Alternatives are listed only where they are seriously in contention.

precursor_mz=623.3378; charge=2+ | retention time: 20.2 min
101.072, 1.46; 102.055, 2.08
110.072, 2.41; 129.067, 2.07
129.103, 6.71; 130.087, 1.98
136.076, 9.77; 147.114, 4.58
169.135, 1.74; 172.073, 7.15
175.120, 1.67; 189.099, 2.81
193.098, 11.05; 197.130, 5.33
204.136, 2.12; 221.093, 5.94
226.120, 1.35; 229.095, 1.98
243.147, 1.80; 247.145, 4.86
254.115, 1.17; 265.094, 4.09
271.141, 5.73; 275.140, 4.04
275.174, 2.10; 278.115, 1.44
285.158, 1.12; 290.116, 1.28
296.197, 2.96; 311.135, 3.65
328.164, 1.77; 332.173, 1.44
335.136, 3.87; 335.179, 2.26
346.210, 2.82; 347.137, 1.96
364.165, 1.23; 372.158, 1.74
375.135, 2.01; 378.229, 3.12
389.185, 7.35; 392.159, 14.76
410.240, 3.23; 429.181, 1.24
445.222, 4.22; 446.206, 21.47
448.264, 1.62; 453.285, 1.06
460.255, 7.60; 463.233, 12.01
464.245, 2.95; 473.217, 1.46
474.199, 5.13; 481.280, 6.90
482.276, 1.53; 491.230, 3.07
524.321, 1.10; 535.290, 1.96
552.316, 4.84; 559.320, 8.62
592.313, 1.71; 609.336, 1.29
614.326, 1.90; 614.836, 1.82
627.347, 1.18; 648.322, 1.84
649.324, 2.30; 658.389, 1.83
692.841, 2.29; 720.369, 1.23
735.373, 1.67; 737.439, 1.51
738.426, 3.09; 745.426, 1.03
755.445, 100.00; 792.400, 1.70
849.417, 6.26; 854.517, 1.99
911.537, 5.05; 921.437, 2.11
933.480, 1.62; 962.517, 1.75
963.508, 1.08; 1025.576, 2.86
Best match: GYNGVPVVNAAGK
Est. probability: 0.99
Modified residues: none; Elemental formula: C55H88N16O17; Error: +7.8 ppm; Explained intensity: 69%; Backbone bonds with an ion: 11 of 12; Measured neutral mass: 1244.661 Da; Order not shown by the fragments: G1-Y2
What each peak is:
mz,ion
101.072,internal AG-CO
129.067,internal AG
129.103,y1-H2O
130.087,y1-NH3
136.076,imm(Y)
147.114,y1
169.135,internal VP-CO
172.073,internal NG
193.098,a2
197.130,internal VP
204.136,y2
221.093,b2
271.141,internal NGV
275.174,y3
278.115,internal YN
285.158,internal VNA
296.197,internal VPV
335.136,b3
346.210,y4
364.165,a4
375.135,b4-NH3
378.229,y8++
392.159,b4
410.240,internal PVVN
460.255,y5
463.233,a5
473.217,b5-H2O
474.199,b5-NH3
481.280,internal PVVNA
491.230,b5
552.316,internal PVVNAA
559.320,y6
614.326,p-H2O++
658.389,y7
738.426,y8-NH3
755.445,y8
854.517,y9
911.537,y10
1025.576,y11

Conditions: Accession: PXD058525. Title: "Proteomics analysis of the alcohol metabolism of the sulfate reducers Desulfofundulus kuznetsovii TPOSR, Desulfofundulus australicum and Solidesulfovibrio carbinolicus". Experimental condition: material: cells; genotype: wild type; treatment: electron donor: methanol; dose: 20 mM; medium: sulfate basal medium with cobalt and vitamin B12; time: mid-exponential phase. The digesting enzyme was trypsin. Acquisition: HCD on Orbitrap Exploris 480.